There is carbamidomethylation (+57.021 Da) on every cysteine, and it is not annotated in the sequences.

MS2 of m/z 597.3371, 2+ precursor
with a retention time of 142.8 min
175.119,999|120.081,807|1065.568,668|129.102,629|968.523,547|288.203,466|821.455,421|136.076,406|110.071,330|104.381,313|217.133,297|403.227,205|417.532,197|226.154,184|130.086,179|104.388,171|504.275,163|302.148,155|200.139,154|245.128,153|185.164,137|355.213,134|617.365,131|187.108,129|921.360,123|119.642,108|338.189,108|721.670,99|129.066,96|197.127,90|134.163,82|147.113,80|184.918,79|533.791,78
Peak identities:
175.12: y1
403.23: y3
504.28: y4
617.37: y5
821.46: y7
968.52: y8
1065.57: y9
226.15: b2
355.21: b3-H2O
217.13: internal PF-CO
245.13: internal PF
302.15: internal PFG
120.08: imm. F
Interpretation: KPFGFLTIDR [confident]
Monoisotopic mass: 1192.6604 Da
Share of listed intensity explained: 55%
Bond coverage: 7 of 9
From protein: ferredoxin--NADP(+) reductase (L490_3561, A0ABR4RK72)
Protein positions: 102-111
Residues whose order the peaks leave open: G4-F5, I8-D9

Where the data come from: Source species: Bordetella bronchiseptica. Recorded for this sample: material: cells; medium: Stainer-Scholte medium. Digestion protease: trypsin. Analysis was carried out on Q Exactive.